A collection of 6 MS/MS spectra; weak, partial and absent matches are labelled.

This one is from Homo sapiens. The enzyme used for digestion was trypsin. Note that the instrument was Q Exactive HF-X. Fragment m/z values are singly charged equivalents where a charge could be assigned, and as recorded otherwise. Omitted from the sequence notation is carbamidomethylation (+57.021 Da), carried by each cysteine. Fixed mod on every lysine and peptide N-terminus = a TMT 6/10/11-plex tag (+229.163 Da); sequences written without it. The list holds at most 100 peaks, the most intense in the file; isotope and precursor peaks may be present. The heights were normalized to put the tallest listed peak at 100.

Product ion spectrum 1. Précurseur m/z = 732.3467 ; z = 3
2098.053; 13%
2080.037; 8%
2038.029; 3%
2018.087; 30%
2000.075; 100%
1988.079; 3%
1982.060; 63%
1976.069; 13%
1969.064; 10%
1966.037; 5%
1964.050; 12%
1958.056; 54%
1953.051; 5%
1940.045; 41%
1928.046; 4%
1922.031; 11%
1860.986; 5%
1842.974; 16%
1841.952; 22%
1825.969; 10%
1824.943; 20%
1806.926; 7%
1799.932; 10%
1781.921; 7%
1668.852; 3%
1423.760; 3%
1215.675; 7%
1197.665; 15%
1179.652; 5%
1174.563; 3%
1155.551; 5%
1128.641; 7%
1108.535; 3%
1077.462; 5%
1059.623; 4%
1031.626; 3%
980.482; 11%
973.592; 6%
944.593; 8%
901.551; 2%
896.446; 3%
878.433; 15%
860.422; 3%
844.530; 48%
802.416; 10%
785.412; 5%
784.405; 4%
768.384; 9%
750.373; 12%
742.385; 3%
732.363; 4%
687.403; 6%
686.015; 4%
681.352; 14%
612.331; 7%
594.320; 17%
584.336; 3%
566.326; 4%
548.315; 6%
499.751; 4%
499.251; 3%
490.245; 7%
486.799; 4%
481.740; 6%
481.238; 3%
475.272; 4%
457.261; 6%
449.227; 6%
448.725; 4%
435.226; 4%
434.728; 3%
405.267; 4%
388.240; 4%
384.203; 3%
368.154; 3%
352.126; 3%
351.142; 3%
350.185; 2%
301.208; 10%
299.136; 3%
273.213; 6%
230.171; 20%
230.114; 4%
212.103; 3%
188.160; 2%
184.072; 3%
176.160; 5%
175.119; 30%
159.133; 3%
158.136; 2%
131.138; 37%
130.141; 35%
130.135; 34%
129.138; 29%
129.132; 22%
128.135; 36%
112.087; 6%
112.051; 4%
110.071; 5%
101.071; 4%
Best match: AAKDGASSS(ph)PES(ph)ASRR
Match confidence: 35%
Other contenders: AAKDGASSS(ph)PESAS(ph)RR, 25%; AAKDGASS(ph)SPES(ph)ASRR, 10%; AAKDGASS(ph)S(ph)PESASRR, 10%
Peak identities, assuming the first: 175.119 (y1) | 301.208 (b1) | 844.530 (b4) | 901.551 (b5) | 486.799 (b6²⁺) | 1059.623 (b7) | 784.405 (y7-H3PO4) | 1128.641 (b8-H2O) | 1215.675 (b9-H3PO4) | 273.213 (a1) | 1031.626 (a7) | 112.087 (R-NH3 immonium) | 230.171 (whole tag) | 128.135 (reporter) | 129.132 (reporter) | 129.138 (reporter) | 130.135 (reporter) | 130.141 (reporter) | 131.138 (reporter)

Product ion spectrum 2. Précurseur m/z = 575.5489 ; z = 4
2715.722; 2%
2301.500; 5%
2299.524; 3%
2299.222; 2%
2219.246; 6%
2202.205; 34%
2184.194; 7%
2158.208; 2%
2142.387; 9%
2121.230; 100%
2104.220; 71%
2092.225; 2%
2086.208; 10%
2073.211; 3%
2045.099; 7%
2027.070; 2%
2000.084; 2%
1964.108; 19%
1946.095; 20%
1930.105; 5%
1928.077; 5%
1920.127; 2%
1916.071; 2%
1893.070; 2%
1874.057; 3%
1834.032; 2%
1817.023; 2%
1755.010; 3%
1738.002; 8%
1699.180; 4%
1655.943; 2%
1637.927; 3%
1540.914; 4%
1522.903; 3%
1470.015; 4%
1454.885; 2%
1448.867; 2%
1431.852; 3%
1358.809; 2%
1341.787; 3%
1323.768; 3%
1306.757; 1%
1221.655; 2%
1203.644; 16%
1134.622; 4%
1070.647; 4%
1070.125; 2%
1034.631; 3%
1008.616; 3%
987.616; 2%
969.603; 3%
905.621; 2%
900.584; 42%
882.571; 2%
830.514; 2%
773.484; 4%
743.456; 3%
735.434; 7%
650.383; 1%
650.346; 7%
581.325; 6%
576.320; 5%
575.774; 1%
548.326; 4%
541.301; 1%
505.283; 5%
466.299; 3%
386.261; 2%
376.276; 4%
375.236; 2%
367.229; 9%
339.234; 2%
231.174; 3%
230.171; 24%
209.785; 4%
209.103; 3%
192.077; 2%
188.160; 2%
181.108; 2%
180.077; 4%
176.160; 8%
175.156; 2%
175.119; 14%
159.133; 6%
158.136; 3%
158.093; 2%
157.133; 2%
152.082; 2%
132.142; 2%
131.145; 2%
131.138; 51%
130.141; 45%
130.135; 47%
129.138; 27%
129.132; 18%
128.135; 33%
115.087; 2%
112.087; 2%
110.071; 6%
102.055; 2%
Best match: HVDS(ph)LSQRS(ph)PKASLR
Match confidence: 60%
Other contenders: HVDSLS(ph)QRS(ph)PKASLR, 25%; HVDS(ph)LS(ph)QRSPKASLR, 10%
Protein: Septin-9 (SEPTIN9, Q9UHD8)
Peak identities, assuming the first: 175.119 (y1) | 375.236 (y3) | 900.584 (y6) | 367.229 (b1) | 466.299 (b2) | 581.325 (b3) | 158.093 (y1-NH3) | 882.571 (y6-H2O) | 969.603 (y7-H3PO4) | 650.346 (b4-H3PO4) | 1134.622 (b8-H3PO4) | 2027.070 (b14-H3PO4) | 339.234 (a1) | 110.071 (H immonium) | 112.087 (R-NH3 immonium) | 230.171 (whole tag) | 128.135 (reporter) | 129.132 (reporter) | 129.138 (reporter) | 130.135 (reporter) | 130.141 (reporter) | 131.138 (reporter) | 131.145 (reporter) | 132.142 (reporter M+1) | 231.174 (whole tag M+1)

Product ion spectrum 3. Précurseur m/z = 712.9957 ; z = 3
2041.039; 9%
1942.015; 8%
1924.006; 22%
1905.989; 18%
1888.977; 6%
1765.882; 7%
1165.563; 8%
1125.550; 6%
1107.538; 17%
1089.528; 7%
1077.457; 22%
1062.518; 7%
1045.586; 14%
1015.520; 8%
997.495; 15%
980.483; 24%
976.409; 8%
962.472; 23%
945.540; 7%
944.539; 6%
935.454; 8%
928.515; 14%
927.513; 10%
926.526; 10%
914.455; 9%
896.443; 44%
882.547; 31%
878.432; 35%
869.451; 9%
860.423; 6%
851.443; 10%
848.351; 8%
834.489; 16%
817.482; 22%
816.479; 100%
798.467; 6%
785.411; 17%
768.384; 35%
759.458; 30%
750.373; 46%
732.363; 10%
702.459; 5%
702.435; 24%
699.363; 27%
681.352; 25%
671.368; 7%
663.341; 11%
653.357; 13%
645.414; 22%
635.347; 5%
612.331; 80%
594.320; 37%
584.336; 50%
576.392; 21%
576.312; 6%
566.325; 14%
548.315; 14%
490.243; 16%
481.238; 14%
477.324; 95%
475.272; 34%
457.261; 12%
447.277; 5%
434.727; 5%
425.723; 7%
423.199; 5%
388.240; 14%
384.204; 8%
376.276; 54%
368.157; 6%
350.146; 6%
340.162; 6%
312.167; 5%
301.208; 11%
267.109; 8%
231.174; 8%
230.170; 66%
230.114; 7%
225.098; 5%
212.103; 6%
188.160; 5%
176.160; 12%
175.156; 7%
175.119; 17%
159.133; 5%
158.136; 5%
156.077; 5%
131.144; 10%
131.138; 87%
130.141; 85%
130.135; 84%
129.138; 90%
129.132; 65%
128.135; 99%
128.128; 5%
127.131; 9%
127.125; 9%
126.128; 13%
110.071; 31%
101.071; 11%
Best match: ASSHSS(ph)QTQGGGS(ph)VTK
Match confidence: 95%
Other contenders: -
Modified residues: phosphorylation on S6 and phosphorylation on S13
Chemical formula: C75[13C]8H141N23[15N]2O36P2
Explained intensity: 71%
Backbone bonds with an ion: 9 of 15
Protein: Prelamin-A/C (LMNA, P02545)
Peak identities: 376.276 (y1) | 477.324 (y2) | 576.392 (y3) | 914.455 (y7) | 301.208 (b1) | 388.240 (b2) | 475.272 (b3) | 612.331 (b4) | 699.363 (b5) | 645.414 (y4-H3PO4) | 702.435 (y5-H3PO4) | 759.458 (y6-H3PO4) | 816.479 (y7-H3PO4) | 944.539 (y8-H3PO4) | 1045.586 (y9-H3PO4) | 457.261 (b3-H2O) | 594.320 (b4-H2O) | 681.352 (b5-H2O) | 768.384 (b6-H3PO4) | 848.351 (b6-H2O) | 896.443 (b7-H3PO4) | 976.409 (b7-H2O) | 997.495 (b8-H3PO4) | 1077.457 (b8-H2O) | 1125.550 (b9-H3PO4) | 447.277 (a3) | 584.336 (a4) | 671.368 (a5) | 212.103 (internal QT-H2O) | 225.098 (internal SH) | 230.114 (internal QT) | 101.071 (Q immonium) | 110.071 (H immonium) | 230.170 (whole tag) | 126.128 (reporter) | 127.125 (reporter) | 127.131 (reporter) | 128.128 (reporter) | 128.135 (reporter) | 129.132 (reporter) | 129.138 (reporter) | 130.135 (reporter) | 130.141 (reporter) | 131.138 (reporter) | 131.144 (reporter) | 231.174 (whole tag M+1) | 817.482 (y7-H3PO4 M+1)

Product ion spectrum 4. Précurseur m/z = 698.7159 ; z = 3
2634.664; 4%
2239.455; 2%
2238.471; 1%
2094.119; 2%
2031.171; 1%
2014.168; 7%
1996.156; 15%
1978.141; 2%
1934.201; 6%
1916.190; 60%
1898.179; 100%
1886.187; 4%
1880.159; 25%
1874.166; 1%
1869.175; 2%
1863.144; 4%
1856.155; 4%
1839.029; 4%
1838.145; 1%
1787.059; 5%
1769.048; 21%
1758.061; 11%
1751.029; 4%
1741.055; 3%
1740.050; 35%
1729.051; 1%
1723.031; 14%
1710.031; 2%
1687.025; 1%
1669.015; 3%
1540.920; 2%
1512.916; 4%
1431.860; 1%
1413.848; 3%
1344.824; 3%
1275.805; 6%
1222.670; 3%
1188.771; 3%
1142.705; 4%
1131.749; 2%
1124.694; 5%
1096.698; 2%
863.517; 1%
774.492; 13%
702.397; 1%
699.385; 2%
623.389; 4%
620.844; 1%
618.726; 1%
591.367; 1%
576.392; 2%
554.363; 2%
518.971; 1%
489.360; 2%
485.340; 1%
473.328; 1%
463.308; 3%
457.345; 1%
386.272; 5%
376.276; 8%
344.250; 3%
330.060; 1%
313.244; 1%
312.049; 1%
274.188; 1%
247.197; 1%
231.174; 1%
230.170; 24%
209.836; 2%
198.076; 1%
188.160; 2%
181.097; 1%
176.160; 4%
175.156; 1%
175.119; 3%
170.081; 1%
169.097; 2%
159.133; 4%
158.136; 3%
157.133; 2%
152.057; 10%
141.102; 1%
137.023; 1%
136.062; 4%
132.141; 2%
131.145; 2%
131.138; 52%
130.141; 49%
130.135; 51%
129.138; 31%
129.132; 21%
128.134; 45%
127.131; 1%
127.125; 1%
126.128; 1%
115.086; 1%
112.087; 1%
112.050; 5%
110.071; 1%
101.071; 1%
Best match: RVS(ph)S(ph)SGKPTSLK
Match confidence: 80%
Other contenders: RVS(ph)SS(ph)GKPTSLK, 10%
Protein: Microtubule-associated tumor suppressor 1 (MTUS1, Q9ULD2)
Peak identities, assuming the first: 376.276 (y1) | 489.360 (y2) | 576.392 (y3) | 774.492 (y5) | 1131.749 (y6) | 1188.771 (y7) | 1275.805 (y8) | 386.272 (b1) | 485.340 (b2) | 1344.824 (y9-H3PO4) | 554.363 (b3-H3PO4) | 1222.670 (b7-H3PO4) | 457.345 (a2) | 112.087 (R-NH3 immonium) | 230.170 (whole tag) | 126.128 (reporter) | 127.125 (reporter) | 127.131 (reporter) | 128.134 (reporter) | 129.132 (reporter) | 129.138 (reporter) | 130.135 (reporter) | 130.141 (reporter) | 131.138 (reporter) | 131.145 (reporter) | 132.141 (reporter M+1) | 231.174 (whole tag M+1)

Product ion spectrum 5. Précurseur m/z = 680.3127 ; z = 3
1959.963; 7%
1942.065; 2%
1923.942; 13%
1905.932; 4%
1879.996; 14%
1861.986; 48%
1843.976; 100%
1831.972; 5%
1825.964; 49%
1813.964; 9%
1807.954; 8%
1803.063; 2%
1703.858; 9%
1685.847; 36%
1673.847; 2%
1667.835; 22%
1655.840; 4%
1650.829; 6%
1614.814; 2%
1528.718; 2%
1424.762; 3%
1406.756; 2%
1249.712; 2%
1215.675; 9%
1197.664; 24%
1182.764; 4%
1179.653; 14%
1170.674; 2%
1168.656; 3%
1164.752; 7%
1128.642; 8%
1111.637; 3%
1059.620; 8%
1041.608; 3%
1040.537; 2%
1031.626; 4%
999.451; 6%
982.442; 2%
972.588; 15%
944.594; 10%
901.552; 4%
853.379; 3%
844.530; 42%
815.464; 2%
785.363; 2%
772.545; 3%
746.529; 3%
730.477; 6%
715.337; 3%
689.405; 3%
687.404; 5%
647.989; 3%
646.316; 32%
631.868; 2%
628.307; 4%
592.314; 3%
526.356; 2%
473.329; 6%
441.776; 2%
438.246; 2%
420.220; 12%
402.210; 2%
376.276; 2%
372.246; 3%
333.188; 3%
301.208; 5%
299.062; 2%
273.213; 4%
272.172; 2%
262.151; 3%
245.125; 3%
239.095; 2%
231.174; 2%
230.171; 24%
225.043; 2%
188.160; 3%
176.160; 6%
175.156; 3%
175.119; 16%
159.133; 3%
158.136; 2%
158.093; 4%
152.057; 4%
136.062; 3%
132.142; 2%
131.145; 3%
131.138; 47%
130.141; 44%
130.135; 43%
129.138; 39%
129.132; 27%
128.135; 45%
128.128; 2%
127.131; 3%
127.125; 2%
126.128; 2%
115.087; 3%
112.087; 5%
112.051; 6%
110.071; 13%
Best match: AAKDGASS(ph)S(ph)PESASR
Match confidence: 95%
Other contenders: -
Modified residues: phosphorylation on S8 and phosphorylation on S9
Chemical formula: C71[13C]8H135N21[15N]2O35P2
Explained intensity: 48%
Backbone bonds with an ion: 11 of 14
Protein: Transcription cofactor vestigial-like protein 4 (VGLL4, Q14135)
Peak identities: 175.119 (y1) | 262.151 (y2) | 333.188 (y3) | 420.220 (y4) | 646.316 (y6) | 301.208 (b1) | 372.246 (b2) | 844.530 (b4) | 901.552 (b5) | 972.588 (b6) | 1059.620 (b7) | 158.093 (y1-NH3) | 245.125 (y2-NH3) | 402.210 (y4-H2O) | 628.307 (y6-H2O) | 715.337 (y7-H3PO4) | 785.363 (y13-H3PO4²⁺) | 1041.608 (b7-H2O) | 1128.642 (b8-H3PO4) | 273.213 (a1) | 944.594 (a6) | 1031.626 (a7) | 112.087 (R-NH3 immonium) | 230.171 (whole tag) | 126.128 (reporter) | 127.125 (reporter) | 127.131 (reporter) | 128.128 (reporter) | 128.135 (reporter) | 129.132 (reporter) | 129.138 (reporter) | 130.135 (reporter) | 130.141 (reporter) | 131.138 (reporter) | 131.145 (reporter) | 132.142 (reporter M+1) | 231.174 (whole tag M+1)

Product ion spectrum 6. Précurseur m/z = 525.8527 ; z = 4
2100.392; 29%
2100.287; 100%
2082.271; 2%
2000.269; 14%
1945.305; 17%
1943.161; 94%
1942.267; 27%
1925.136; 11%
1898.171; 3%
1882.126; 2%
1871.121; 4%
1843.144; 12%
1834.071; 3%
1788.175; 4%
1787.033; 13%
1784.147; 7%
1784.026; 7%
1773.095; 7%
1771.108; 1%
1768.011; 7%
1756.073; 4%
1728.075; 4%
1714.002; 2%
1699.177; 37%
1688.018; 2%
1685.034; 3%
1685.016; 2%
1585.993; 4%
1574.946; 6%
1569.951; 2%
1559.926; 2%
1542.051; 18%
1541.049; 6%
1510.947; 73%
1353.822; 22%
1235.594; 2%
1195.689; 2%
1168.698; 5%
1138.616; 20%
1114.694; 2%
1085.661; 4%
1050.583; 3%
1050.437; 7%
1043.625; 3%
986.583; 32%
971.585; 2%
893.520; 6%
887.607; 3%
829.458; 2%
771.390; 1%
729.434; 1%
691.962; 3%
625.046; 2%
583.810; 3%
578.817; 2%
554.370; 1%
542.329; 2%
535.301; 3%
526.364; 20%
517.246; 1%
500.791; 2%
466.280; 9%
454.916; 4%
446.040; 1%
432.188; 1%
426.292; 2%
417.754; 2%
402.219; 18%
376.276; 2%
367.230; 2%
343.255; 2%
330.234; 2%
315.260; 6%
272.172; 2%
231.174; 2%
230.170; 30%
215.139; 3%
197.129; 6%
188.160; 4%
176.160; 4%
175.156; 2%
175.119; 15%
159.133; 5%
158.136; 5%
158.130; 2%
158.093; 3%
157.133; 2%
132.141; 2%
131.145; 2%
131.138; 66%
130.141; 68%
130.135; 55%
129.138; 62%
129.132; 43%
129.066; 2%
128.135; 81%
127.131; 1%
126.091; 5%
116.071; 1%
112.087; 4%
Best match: GDPKKPKGK
Match confidence: 90%
Other contenders: -
Modified residues: only the fixed ones
Chemical formula: C82[13C]20H175N18[15N]5O22
Explained intensity: 41%
Backbone bonds with an ion: 3 of 8
Protein: High mobility group protein B3 (HMGB3, O15347)
Peak identities: 376.276 (y1) | 887.607 (y4) | 1699.177 (y7) | 402.219 (b2) | 2100.392 (parent) | 230.170 (whole tag) | 127.131 (reporter) | 128.135 (reporter) | 129.132 (reporter) | 129.138 (reporter) | 130.135 (reporter) | 130.141 (reporter) | 131.138 (reporter) | 131.145 (reporter) | 132.141 (reporter M+1) | 231.174 (whole tag M+1)